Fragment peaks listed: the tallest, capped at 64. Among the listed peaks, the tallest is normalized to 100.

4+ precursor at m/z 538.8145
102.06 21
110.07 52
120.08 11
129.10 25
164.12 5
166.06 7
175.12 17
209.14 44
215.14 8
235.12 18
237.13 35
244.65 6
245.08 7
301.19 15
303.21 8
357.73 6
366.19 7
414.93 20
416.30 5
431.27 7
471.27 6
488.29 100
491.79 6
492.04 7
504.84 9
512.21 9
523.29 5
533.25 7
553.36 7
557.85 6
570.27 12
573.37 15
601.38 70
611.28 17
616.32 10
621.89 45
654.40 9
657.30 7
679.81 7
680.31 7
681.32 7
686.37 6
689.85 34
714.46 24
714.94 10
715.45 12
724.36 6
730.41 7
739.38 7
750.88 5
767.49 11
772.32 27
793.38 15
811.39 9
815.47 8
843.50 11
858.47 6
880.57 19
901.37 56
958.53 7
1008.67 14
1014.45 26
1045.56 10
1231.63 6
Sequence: TSHGEVISVPHKIITHLRK, probability 0.99
Modifications: none | Explained intensity: 33% | Backbone bonds with an ion: 14 of 18 | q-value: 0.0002 | Protein match: Metaxin-1 (MTX1, Q13505) | Stretches of unproven order: T1-S2, H3-E5, R18-K19
What each peak is: 102.06 (Imm-E); 110.07 (Imm-H); 129.10 (y1-H2O); 303.21 (y2); 414.93 (y10^3); 416.30 (y3); 491.79 (y17^4); 492.04 (y17^4 M+1); 504.84 (y8^2); 512.21 (b5); 553.36 (y4); 573.37 (y9^2); 611.28 (b6); 621.89 (y10^2); 654.40 (y5); 714.94 (y12^2); 724.36 (b7); 767.49 (y6); 793.38 (b8-H2O); 811.39 (b8); 880.57 (y7); 1008.67 (y8)

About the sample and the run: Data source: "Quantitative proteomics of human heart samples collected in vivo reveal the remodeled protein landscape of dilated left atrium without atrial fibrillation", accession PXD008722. Source species: Homo sapiens. Sample details: material: right atrium biopsy; clinical group: mitral valve regurgitation; fraction: 6. Protein cleavage by trypsin. The mass spectrometer used was Q Exactive, with HCD as the fragmentation method.